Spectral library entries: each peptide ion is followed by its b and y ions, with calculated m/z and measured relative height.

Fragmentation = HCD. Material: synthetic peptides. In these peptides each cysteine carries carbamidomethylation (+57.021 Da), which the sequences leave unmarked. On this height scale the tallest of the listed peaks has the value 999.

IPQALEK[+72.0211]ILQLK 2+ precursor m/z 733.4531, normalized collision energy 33
147.11 -- 220 y(1)
211.14 -- 150 b(2)
260.20 -- 247 y(2)
339.20 -- 103 b(3)
388.26 -- 211 y(3)
410.24 -- 285 b(4)
426.74 -- 73 b(7)(2+)
472.29 -- 15 y(7)(2+)
483.29 -- 27 b(8)(2+)
501.34 -- 292 y(4)
523.32 -- 54 b(5)
528.84 -- 12 y(8)(2+)
614.42 -- 195 y(5)
628.38 -- 33 y(10)(2+)
652.37 -- 61 b(6)
676.91 -- 999 y(11)(2+)
814.54 -- 288 y(6)
852.48 -- 315 b(7)
943.58 -- 428 y(7)
965.57 -- 220 b(8)
1056.67 -- 458 y(8)
1078.65 -- 39 b(9)
1127.70 -- 808 y(9)
1206.71 -- 52 b(10)
1255.76 -- 304 y(10)
1352.81 -- 70 y(11)

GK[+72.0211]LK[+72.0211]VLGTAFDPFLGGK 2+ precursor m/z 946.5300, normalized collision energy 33
147.11 -- 31 y(1)
204.13 -- 37 y(2)
258.14 -- 555 b(2)
261.16 -- 212 y(3)
371.23 -- 333 b(3)
374.24 -- 189 y(4)
521.31 -- 38 y(5)
571.34 -- 165 b(4)
618.36 -- 999 y(6)
670.41 -- 80 b(5)
733.39 -- 117 y(7)
783.50 -- 26 b(6)
840.52 -- 8 b(7)
880.46 -- 73 y(8)
951.49 -- 89 y(9)
1052.54 -- 76 y(10)
1109.56 -- 313 y(11)
1222.65 -- 277 y(12)
1321.72 -- 136 y(13)
1521.83 -- 37 y(14)
1634.92 -- 14 y(15)

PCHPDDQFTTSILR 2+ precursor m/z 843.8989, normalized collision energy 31
175.12 -- 403 y(1)
288.20 -- 999 y(2)
395.15 -- 325 b(3)
401.29 -- 13 y(3)
488.32 -- 11 y(4)
492.20 -- 10 b(4)
589.37 -- 14 y(5)
600.24 -- 14 b(10)(2+)
607.23 -- 22 b(5)
646.83 -- 130 y(11)(2+)
690.41 -- 19 y(6)
715.36 -- 251 y(12)(2+)
722.26 -- 48 b(6)
756.84 -- 13 b(13)(2+)
795.37 -- 31 y(13)(2+)
837.48 -- 41 y(7)
850.31 -- 9 b(7)
965.54 -- 100 y(8)
997.38 -- 2 b(8)
1080.57 -- 104 y(9)
1098.43 -- 8 b(9)
1195.60 -- 50 y(10)
1292.65 -- 740 y(11)
1399.59 -- 7 b(12)
1429.71 -- 34 y(12)

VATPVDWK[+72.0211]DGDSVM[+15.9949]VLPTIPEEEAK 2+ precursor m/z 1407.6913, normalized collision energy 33
147.11 -- 22 y(1)
171.11 -- 34 b(2)
218.15 -- 60 y(2)
272.16 -- 18 b(3)
347.19 -- 41 y(3)
369.21 -- 33 b(4)
468.28 -- 18 b(5)
476.24 -- 117 y(4)
605.28 -- 35 y(5)
702.33 -- 999 y(6)
769.39 -- 33 b(7)
815.41 -- 68 y(7)
916.46 -- 24 y(8)
969.50 -- 28 b(8)
1013.51 -- 446 y(9)
1126.60 -- 81 y(10)
1225.67 -- 18 y(11)

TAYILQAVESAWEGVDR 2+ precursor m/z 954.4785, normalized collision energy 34
173.09 -- 227 b(2)
175.12 -- 590 y(1)
290.15 -- 77 y(2)
336.16 -- 999 b(3)
389.21 -- 50 y(3)
446.24 -- 449 y(4)
449.24 -- 333 b(4)
562.32 -- 61 b(5)
575.28 -- 139 y(5)
761.36 -- 261 y(6)
761.42 -- 108 b(7)
832.39 -- 165 y(7)
919.43 -- 558 y(8)
1048.47 -- 696 y(9)
1147.54 -- 673 y(10)
1218.57 -- 916 y(11)
1346.63 -- 683 y(12)
1459.72 -- 706 y(13)
1572.80 -- 114 y(14)
1735.86 -- 55 y(15)

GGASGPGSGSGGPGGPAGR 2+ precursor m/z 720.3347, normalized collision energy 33
175.12 -- 146 y(1)
186.09 -- 138 b(3)
555.77 -- 999 y(14)(2+)
584.28 -- 270 y(15)(2+)
611.33 -- 254 y(7)
668.35 -- 190 y(8)
725.37 -- 358 y(9)
812.40 -- 251 y(10)
869.42 -- 613 y(11)
956.45 -- 256 y(12)
1013.48 -- 158 y(13)
1110.53 -- 373 y(14)
1167.55 -- 235 y(15)

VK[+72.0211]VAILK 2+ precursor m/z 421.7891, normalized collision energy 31
147.11 -- 612 y(1)
260.20 -- 404 y(2)
272.20 -- 115 y(5)(2+)
300.19 -- 544 b(2)
372.25 -- 139 y(6)(2+)
373.28 -- 137 y(3)
399.26 -- 154 b(3)
444.32 -- 329 y(4)
470.30 -- 293 b(4)
543.39 -- 999 y(5)
583.38 -- 162 b(5)
696.47 -- 13 b(6)
743.50 -- 631 y(6)

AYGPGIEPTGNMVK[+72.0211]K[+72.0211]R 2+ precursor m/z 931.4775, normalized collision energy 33
175.12 -- 82 y(1)
235.11 -- 23 b(2)
292.13 -- 21 b(3)
375.24 -- 39 y(2)
446.20 -- 34 b(5)
559.29 -- 33 b(6)
575.35 -- 67 y(3)
587.82 -- 44 y(9)(2+)
652.34 -- 4 y(10)(2+)
674.42 -- 40 y(4)
688.33 -- 21 b(7)
785.92 -- 53 y(13)(2+)
805.46 -- 43 y(5)
814.43 -- 15 y(14)(2+)
919.50 -- 30 y(6)
976.52 -- 76 y(7)
1077.57 -- 54 y(8)
1174.62 -- 999 y(9)
1303.67 -- 403 y(10)
1416.75 -- 42 y(11)
1473.77 -- 58 y(12)
1570.83 -- 17 y(13)
1627.85 -- 16 y(14)

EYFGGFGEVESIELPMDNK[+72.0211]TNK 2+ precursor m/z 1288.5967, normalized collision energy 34
147.11 -- 74 y(1)
261.16 -- 76 y(2)
293.11 -- 132 b(2)
362.20 -- 168 y(3)
562.32 -- 97 y(4)
676.36 -- 388 y(5)
791.39 -- 154 y(6)
1019.48 -- 999 y(8)
1132.57 -- 167 y(9)
1261.61 -- 159 y(10)
1374.69 -- 127 y(11)

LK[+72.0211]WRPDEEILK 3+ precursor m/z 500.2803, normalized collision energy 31
147.11 -- 710 y(1)
187.14 -- 45 y(3)(2+)
260.20 -- 262 y(2)
314.21 -- 187 b(2)
328.70 -- 54 b(4)(2+)
373.28 -- 39 y(3)
422.23 -- 22 y(7)(2+)
434.74 -- 10 b(6)(2+)
502.32 -- 19 y(4)
563.78 -- 147 b(8)(2+)
593.32 -- 999 y(9)(2+)
620.32 -- 39 b(9)(2+)
631.37 -- 63 y(5)
656.39 -- 21 b(4)
693.37 -- 645 y(10)(2+)
746.39 -- 7 y(6)
843.45 -- 102 y(7)
868.47 -- 3 b(6)
997.51 -- 6 b(7)
1126.55 -- 264 b(8)
1239.64 -- 28 b(9)

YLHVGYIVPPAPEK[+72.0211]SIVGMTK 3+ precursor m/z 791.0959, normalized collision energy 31
147.11 -- 366 y(1)
248.16 -- 223 y(2)
414.21 -- 296 b(3)
436.22 -- 203 y(4)
468.27 -- 60 y(8)(2+)
513.28 -- 209 b(4)
521.79 -- 36 b(9)(2+)
535.29 -- 155 y(5)
570.30 -- 180 b(5)
570.32 -- 180 b(10)(2+)
581.31 -- 663 y(10)(2+)
616.83 -- 13 y(11)(2+)
648.37 -- 25 y(6)
654.36 -- 61 b(12)(2+)
665.36 -- 182 y(12)(2+)
713.88 -- 999 y(13)(2+)
733.37 -- 454 b(6)
735.41 -- 127 y(7)
763.42 -- 145 y(14)(2+)
846.45 -- 455 b(7)
919.00 -- 29 b(16)(2+)
935.52 -- 132 y(8)
945.52 -- 686 b(8)
979.54 -- 4 y(18)(2+)
1064.57 -- 64 y(9)
1104.61 -- 30 y(20)(2+)
1161.62 -- 346 y(10)
1210.66 -- 69 b(11)
1232.66 -- 82 y(11)
1329.71 -- 160 y(12)
1426.76 -- 8 y(13)